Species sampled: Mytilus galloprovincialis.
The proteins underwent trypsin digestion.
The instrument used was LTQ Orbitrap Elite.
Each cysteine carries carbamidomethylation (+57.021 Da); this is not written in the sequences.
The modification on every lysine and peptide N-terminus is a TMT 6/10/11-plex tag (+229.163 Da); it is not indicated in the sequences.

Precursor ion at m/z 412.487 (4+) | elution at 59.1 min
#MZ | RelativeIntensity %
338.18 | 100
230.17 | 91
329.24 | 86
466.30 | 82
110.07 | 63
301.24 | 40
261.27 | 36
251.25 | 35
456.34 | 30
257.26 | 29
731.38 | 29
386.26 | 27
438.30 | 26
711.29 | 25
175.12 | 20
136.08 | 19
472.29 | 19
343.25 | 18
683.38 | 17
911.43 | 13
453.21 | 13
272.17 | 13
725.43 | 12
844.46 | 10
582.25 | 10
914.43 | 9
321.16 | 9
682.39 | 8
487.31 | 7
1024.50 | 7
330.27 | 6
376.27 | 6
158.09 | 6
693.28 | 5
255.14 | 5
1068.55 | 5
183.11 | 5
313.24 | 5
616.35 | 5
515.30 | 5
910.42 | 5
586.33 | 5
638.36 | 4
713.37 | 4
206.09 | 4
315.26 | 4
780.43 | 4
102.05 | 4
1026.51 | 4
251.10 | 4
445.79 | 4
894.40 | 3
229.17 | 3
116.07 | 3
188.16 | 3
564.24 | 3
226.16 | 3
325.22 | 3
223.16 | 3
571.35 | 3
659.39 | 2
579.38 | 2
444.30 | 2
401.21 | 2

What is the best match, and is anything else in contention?
VHIKEEDYR
Reliability: almost certain, 99%

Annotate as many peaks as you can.
immonium E (102.05), immonium H (110.07), immonium Y (136.08), y1-NH3 (158.09), y1 (175.12), whole tag (230.17), a1 (301.24), y2-NH3 (321.16), b1 (329.24), y2 (338.18), a2 (438.30), y3 (453.21), b2 (466.30), int KE (487.31), y4-H2O (564.24), b3 (579.38), y4 (582.25), int KEE (616.35), y5-H2O (693.28), y5 (711.29), int KEED (731.38), y6 (1068.55)

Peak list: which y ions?
y1, y2, y3, y4, y5 and y6.